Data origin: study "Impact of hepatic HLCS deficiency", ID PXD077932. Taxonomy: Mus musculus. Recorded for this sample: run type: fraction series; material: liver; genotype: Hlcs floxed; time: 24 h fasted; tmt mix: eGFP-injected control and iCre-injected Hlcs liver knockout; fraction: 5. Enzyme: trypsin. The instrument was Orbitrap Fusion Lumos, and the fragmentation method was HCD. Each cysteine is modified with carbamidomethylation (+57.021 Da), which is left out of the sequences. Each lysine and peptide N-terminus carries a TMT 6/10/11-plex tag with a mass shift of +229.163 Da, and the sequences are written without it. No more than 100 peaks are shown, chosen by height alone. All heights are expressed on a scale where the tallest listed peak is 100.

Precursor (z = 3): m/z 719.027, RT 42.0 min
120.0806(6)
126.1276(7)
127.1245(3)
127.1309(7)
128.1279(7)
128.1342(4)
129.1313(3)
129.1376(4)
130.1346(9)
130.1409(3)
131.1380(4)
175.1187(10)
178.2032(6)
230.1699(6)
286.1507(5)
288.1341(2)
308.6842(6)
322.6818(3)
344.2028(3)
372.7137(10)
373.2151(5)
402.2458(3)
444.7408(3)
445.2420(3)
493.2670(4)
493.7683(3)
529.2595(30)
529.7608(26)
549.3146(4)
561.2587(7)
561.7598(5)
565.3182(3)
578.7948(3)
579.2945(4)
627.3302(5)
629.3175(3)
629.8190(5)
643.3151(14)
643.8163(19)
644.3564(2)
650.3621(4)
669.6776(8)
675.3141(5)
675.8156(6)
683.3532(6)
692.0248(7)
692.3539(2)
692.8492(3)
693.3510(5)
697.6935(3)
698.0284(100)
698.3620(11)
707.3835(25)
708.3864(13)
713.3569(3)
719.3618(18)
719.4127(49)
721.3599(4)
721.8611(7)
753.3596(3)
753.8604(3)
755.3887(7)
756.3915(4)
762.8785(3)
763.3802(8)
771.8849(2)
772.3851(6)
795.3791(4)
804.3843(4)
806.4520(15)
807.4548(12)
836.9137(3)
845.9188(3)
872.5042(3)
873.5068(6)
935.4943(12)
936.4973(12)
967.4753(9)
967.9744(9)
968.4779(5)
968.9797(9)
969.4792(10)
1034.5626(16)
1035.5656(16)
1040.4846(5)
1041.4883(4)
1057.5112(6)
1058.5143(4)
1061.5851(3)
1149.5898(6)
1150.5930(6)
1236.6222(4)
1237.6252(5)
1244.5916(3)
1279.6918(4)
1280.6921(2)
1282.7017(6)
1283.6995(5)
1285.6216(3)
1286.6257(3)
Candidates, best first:
1) EREQM(+15.99)SDVEVGTFVQR - confident
Backbone bonds with an ion: 11 of 15
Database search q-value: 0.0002
Protein: Enoyl-CoA hydratase domain-containing protein 2, mitochondrial (Echdc2, Q3TLP5)
Location: 102-117
Peak annotations:
175.1187 → y1 +R
402.2458 → y3 +VQ
549.3146 → y4 +F
650.3621 → y5 +T
707.3835 → y6 +G
806.4520 → y7 +V
935.4943 → y8 +E
1034.5626 → y9 +V
1149.5898 → y10 +D
1236.6222 → y11 +S
644.3564 → b3 +ERE
322.6818 → b3++
561.2587 → b7++
675.3141 → b9++ +VE
753.3596 → b11++ +VG
286.1507 → y2-NH3
627.3302 → b3-NH3
755.3887 → b4-NH3
1057.5112 → b7-CH4SO
1285.6216 → b9-CH4SO
697.6935 → p-CH4SO+++
713.3569 → p-NH3+++
120.0806 → immonium F
230.1699 → intact tag
126.1276 → reporter ion
127.1245 → reporter ion
127.1309 → reporter ion
128.1279 → reporter ion
128.1342 → reporter ion
129.1313 → reporter ion
129.1376 → reporter ion
130.1346 → reporter ion
130.1409 → reporter ion
131.1380 → reporter ion
561.7598 → b7++ isotope
675.8156 → b9++ isotope
708.3864 → y6 isotope
753.8604 → b11++ isotope
756.3915 → b4-NH3 isotope
807.4548 → y7 isotope
936.4973 → y8 isotope
1035.5656 → y9 isotope
1058.5143 → b7-CH4SO isotope
1150.5930 → y10 isotope
1237.6252 → y11 isotope
1286.6257 → b9-CH4SO isotope